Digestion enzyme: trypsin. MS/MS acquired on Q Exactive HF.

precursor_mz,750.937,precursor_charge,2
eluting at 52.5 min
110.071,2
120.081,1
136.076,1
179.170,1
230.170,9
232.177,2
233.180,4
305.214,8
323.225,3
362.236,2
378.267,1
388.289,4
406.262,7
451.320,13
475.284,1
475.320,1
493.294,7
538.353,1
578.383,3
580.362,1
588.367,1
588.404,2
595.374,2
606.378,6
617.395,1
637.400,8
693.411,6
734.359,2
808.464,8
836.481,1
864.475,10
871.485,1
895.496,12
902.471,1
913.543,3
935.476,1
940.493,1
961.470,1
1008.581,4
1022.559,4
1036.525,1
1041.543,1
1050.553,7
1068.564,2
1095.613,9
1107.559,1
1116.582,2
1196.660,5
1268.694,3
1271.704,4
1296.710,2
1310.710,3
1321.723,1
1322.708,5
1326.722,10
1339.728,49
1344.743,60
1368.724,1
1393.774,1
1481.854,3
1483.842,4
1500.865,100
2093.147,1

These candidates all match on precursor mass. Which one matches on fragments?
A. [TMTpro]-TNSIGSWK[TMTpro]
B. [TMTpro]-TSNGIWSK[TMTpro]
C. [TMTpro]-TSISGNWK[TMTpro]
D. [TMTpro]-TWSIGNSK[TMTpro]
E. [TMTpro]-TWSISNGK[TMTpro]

Candidate C. b and y ions matched: 6 for A, 7 for B, 12 for C, 5 for D and 4 for E.

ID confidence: 0.99
Assignments:
305.214: tag ion
378.267: a1+
406.262: b1+
451.320: y1+
475.284: b2-H2O+
493.294: b2+
578.383: a3+
588.367: b3-H2O+
606.378: b3+
637.400: y2+
693.411: b4+
808.464: y4+
836.481: a6+
864.475: b6+
895.496: y5+
1008.581: y6+
1022.559: a7+
1050.553: b7+
1095.613: y7+
1500.865: parent+